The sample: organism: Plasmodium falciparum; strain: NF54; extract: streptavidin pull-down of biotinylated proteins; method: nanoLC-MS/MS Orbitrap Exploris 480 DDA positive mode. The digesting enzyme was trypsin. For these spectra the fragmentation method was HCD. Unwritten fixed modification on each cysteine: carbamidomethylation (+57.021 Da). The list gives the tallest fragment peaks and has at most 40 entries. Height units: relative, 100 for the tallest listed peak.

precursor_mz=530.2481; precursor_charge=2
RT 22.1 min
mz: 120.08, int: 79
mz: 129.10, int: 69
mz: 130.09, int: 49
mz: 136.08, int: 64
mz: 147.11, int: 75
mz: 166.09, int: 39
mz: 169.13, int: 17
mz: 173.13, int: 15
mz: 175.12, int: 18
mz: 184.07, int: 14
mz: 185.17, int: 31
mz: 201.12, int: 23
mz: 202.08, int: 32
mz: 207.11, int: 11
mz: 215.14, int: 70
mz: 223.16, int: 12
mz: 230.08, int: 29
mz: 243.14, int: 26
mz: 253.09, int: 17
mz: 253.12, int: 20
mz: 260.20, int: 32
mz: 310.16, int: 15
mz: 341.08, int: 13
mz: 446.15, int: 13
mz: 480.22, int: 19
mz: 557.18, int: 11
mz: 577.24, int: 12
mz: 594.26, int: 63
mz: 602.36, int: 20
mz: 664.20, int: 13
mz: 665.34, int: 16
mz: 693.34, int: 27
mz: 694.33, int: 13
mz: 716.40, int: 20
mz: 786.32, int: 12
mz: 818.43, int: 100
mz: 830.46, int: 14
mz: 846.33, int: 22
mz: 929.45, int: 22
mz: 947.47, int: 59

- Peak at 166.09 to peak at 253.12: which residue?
  The match is serine (S): gap 87.03, residue mass 87.03.

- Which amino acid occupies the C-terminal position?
  Phenylalanine, F.

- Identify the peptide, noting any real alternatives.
  HDLNNVNSF
Confidence: 99%

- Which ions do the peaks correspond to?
  imm(F) = 120.08, b5 = 594.26, y1 = 166.09, b6 = 693.34, y2 = 253.12, b4 = 480.22, b2 = 253.09, a6 = 665.34, b5-NH3 = 577.24

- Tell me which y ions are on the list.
  y1 and y2.